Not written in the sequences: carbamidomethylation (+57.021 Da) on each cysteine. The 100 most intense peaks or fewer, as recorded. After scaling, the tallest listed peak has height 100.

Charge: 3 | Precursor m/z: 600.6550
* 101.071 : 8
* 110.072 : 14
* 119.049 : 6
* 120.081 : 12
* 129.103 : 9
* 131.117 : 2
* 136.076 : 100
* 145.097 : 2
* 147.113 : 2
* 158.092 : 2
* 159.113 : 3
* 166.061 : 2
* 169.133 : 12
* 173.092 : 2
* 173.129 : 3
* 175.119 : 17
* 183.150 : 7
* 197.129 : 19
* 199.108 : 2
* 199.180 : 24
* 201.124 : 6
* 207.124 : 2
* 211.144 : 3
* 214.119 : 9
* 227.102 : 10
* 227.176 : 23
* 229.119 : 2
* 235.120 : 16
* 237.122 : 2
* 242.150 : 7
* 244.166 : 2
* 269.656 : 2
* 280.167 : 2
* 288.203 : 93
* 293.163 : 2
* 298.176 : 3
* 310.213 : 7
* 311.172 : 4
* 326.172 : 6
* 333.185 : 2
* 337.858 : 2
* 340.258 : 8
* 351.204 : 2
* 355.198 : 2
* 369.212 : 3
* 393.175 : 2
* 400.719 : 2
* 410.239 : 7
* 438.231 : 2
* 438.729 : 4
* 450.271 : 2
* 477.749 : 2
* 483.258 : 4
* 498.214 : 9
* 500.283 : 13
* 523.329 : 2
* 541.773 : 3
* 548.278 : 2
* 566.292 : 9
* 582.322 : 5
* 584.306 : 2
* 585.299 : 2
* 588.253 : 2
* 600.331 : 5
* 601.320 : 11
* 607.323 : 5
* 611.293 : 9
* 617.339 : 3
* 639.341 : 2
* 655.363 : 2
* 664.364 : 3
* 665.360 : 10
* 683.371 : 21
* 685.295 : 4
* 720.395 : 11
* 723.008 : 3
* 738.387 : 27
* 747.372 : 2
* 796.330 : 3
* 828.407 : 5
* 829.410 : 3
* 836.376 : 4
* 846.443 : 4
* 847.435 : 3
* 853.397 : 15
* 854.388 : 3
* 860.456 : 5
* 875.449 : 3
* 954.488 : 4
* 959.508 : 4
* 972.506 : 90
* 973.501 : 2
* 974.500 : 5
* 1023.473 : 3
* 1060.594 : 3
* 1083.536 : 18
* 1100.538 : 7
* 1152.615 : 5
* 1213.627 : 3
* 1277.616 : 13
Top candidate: VNPVIPEVVNQICYR
Posterior probability: 99%
Next best: none close
Elemental formula: C80H130N22O23S | From protein: Aspartate ammonia-lyase (aspA, S6A927) | Residues whose order the peaks leave open: V1-N2, P6-V9, N10-Q11, C13-Y14
Labelled peaks:
* 175.119 = y1
* 498.214 = y3
* 611.293 = y4
* 853.397 = y6
* 1277.616 = y10
* 214.119 = b2
* 311.172 = b3
* 410.239 = b4
* 523.329 = b5
* 158.092 = y1-NH3
* 836.376 = y6-NH3
* 293.163 = b3-H2O
* 310.213 = int. PVI
* 326.172 = int. PEV
* 101.071 = imm Q
* 136.076 = imm Y

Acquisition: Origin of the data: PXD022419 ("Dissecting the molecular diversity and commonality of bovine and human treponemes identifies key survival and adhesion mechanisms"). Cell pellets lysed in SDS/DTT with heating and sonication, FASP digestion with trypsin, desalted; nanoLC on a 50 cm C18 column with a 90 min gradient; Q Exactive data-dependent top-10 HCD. Conditions of this sample: organism: Treponema pedis; material: cell pellet. Protein cleavage by trypsin. These spectra were measured on Q Exactive.